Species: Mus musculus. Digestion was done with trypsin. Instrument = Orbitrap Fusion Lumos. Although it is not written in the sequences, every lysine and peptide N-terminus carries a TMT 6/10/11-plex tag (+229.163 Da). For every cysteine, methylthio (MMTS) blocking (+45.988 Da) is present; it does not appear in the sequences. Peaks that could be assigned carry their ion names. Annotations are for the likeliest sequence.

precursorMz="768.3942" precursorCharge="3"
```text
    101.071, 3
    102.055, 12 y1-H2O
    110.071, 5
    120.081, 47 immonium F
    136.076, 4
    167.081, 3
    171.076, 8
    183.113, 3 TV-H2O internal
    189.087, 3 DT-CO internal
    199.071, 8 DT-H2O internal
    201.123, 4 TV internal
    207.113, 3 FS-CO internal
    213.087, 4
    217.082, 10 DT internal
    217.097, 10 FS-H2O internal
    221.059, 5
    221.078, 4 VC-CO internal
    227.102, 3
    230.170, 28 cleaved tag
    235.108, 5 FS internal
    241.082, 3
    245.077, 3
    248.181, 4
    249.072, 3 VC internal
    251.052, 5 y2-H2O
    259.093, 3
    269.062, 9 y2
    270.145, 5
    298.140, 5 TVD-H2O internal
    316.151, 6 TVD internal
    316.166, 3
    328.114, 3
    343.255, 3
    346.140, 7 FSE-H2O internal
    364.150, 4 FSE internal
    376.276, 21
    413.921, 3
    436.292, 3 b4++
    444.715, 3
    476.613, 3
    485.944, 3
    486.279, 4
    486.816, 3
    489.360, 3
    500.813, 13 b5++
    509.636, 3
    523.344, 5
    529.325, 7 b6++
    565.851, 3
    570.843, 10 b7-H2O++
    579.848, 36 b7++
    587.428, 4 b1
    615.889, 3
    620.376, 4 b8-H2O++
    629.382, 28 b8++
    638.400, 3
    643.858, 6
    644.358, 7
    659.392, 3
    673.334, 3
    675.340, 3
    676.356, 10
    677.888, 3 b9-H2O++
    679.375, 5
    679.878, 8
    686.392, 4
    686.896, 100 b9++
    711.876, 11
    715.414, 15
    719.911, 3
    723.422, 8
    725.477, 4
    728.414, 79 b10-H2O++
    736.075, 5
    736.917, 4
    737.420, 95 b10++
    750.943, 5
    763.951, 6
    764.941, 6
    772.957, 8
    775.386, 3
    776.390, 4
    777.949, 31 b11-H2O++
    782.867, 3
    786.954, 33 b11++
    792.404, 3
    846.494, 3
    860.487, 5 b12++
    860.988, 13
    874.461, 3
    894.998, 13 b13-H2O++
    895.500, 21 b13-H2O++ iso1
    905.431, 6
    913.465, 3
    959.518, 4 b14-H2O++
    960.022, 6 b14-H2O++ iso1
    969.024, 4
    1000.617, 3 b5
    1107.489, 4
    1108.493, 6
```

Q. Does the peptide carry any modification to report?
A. No.

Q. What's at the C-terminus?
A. It is threonine (T).

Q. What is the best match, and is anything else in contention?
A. KVNAEGTVDTVFSEVCT [99%]

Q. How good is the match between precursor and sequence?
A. The error is +0.7 ppm relative to the theoretical m/z of 768.3936.

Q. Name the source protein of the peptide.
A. Adenylate kinase isoenzyme 1 (Ak1, Q9R0Y5), residues 172 to 188.

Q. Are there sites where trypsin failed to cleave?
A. 1 missed: after K1.

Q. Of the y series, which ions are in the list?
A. y2.